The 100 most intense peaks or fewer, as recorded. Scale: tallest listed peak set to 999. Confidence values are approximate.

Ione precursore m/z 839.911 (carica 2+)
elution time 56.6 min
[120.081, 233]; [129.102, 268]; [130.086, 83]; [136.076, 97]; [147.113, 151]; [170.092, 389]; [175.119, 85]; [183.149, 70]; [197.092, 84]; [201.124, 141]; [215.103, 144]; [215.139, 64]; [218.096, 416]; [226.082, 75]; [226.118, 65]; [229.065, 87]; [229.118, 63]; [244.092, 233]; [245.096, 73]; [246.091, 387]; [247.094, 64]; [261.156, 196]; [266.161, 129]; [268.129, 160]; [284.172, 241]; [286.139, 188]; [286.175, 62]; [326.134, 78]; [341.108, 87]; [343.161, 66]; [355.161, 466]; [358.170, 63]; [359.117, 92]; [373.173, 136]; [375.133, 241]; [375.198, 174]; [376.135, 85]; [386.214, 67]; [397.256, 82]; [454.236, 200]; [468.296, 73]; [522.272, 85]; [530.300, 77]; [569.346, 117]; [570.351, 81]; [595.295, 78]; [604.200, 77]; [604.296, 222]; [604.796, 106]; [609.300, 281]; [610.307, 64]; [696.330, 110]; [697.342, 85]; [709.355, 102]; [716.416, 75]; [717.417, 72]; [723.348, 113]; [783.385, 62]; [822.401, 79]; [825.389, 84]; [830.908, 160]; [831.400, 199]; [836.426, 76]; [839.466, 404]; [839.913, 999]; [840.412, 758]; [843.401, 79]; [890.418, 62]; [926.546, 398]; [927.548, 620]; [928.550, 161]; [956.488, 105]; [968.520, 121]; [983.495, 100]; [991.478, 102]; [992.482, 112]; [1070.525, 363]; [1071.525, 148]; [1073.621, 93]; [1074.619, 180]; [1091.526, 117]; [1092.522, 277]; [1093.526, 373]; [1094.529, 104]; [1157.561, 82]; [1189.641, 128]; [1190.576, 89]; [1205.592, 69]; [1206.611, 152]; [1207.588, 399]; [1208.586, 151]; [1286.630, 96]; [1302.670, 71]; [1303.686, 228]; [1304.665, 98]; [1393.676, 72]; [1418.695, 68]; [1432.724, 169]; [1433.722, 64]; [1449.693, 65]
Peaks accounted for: y1+ at 147.113, y2+ at 261.156, y3+ at 375.198, y4+ at 522.272, y6+ at 723.348, y7+ at 836.426, y8+ at 983.495, y10+ at 1207.588, y10++ at 604.296, y12+ at 1393.676, y12++ at 697.342, y14++ at 783.385, b2+ at 215.103, b3+ at 286.139, b4+ at 373.173, b6+ at 609.300, b7+ at 696.330, b8+ at 843.401, b9+ at 956.488, b10+ at 1070.525, b11+ at 1157.561, y1-H2O+ at 129.102, y1-NH3+ at 130.086, y3-NH3+ at 358.170, y10-H2O++ at 595.295, b2-H2O+ at 197.092, b3-H2O+ at 268.129, b4-H2O+ at 355.161, b5-H2O+ at 454.236, b8-H2O+ at 825.389, b12-H2O+ at 1286.630, prec-H2O++ at 830.908, prec-NH3++ at 831.400, prec++ at 839.913, immonium F at 120.081, y10++ iso1 at 604.796, b6+ iso1 at 610.307, prec++ iso1 at 840.412, b10+ iso1 at 1071.525, y10+ iso1 at 1208.586
Plausible peptides: {"(ac)-ATASVHSFLNSFNNK": "99%"}
PTMs: acetylation on the N-terminus | Chemical formula: C74H111N21O24 | Theoretical neutral mass: 1677.8111 Da | Backbone bonds with an ion: 14 of 14 | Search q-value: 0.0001 | From protein: Bax inhibitor 1 (PSYICH_LOCUS2385, A0A9P0G8X5) | Location: 2-16 | Organism: Psylliodes chrysocephalus | Precursor neutral mass: 1677.807 Da | Order not fixed by the main ion series: none

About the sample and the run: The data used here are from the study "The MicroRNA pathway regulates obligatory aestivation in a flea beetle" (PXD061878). Derived from Psylliodes chrysocephalus. Sample details: material: whole body, adult females (pool of 4). Digest: trypsin. Fragmentation: HCD; instrument: Q Exactive.